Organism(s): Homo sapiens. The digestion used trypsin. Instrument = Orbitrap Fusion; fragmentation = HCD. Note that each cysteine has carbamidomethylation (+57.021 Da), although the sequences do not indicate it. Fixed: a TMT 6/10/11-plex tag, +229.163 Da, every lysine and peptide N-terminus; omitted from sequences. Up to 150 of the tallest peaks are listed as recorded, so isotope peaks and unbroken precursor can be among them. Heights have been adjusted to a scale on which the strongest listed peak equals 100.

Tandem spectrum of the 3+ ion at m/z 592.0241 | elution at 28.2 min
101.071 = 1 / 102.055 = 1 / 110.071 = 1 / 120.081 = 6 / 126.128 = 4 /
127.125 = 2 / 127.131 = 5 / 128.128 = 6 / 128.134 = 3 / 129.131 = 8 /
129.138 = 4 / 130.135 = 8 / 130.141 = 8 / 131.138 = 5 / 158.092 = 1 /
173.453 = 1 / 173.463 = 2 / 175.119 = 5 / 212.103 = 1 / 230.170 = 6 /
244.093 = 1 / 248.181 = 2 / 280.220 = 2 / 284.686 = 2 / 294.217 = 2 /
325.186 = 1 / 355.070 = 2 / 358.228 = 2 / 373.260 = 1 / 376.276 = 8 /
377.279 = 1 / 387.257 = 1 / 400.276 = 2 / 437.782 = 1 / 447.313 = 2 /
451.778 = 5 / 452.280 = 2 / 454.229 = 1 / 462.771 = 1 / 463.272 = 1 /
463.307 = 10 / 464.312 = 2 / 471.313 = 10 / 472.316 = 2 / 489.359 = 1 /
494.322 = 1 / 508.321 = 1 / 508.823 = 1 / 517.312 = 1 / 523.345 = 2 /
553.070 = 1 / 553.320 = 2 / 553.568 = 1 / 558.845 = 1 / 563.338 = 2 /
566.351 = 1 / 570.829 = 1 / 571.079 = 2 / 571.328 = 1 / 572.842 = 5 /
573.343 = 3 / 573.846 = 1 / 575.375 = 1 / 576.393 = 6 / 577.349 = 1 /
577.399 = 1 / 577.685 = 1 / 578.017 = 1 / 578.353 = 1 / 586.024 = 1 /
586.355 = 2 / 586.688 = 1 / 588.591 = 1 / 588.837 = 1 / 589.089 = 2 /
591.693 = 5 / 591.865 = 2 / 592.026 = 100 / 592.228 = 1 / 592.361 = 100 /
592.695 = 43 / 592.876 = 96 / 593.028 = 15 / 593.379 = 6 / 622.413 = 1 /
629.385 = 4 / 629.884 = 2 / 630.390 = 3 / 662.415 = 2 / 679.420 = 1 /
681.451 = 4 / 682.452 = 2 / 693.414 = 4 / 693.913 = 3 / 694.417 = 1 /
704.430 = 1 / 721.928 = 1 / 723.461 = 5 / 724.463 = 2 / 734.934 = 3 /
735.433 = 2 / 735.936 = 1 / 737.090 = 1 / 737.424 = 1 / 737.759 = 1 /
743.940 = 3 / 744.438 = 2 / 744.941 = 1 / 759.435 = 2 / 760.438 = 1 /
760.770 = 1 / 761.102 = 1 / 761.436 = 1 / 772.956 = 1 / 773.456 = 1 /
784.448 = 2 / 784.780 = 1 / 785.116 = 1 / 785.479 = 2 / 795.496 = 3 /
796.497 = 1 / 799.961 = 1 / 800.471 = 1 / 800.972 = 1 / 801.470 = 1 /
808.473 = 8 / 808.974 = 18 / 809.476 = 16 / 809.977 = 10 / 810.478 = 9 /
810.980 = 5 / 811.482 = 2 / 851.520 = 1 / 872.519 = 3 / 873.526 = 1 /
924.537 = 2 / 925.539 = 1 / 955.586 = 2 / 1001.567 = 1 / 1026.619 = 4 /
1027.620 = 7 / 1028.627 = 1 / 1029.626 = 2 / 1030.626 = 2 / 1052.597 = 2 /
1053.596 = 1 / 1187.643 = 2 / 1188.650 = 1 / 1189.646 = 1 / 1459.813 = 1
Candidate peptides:
1. KWEIELQTLR 99%
PTMs: only the fixed ones | Chemical formula: C76[13C]8H138N18[15N]2O21 | Theoretical neutral mass: 1773.0554 Da | Precursor mass error: -2.8 ppm | Share of listed intensity explained: 53% | Bonds covered: 9 of 9 | Observed mass: 1773.050 Da
Peak annotations:
101.07	immonium Q
102.06	immonium E
126.13	reporter ion
127.13	reporter ion
127.13	reporter ion
128.13	reporter ion
128.13	reporter ion
129.13	reporter ion
129.14	reporter ion
130.14	reporter ion
130.14	reporter ion
131.14	reporter ion
158.09	y1-NH3
175.12	y1
230.17	intact tag
294.22	b1++
387.26	b2++
451.78	b3++
452.28	b3++ M+1
508.32	b4++
508.82	b4++ M+1
517.31	y4
572.84	b5++
573.34	b5++ M+1
573.85	b5++ M+2
586.02	parent-H2O+++
586.36	parent-NH3+++
586.69	parent-NH3+++ M+1
592.03	parent+++
592.36	parent+++ M+1
592.70	parent+++ M+2
593.03	parent+++ M+3
629.39	b6++
629.88	b6++ M+1
693.41	b7++
693.91	b7++ M+1
694.42	b7++ M+2
734.93	b8-H2O++
735.43	b8-H2O++ M+1
735.94	b8-H2O++ M+2
743.94	b8++
744.44	b8++ M+1
744.94	b8++ M+2
759.44	y6
760.44	y6 M+1
800.47	b9++
800.97	b9++ M+1
801.47	b9++ M+2
872.52	y7
873.53	y7 M+1
1001.57	y8
1187.64	y9
1188.65	y9 M+1
1189.65	y9 M+2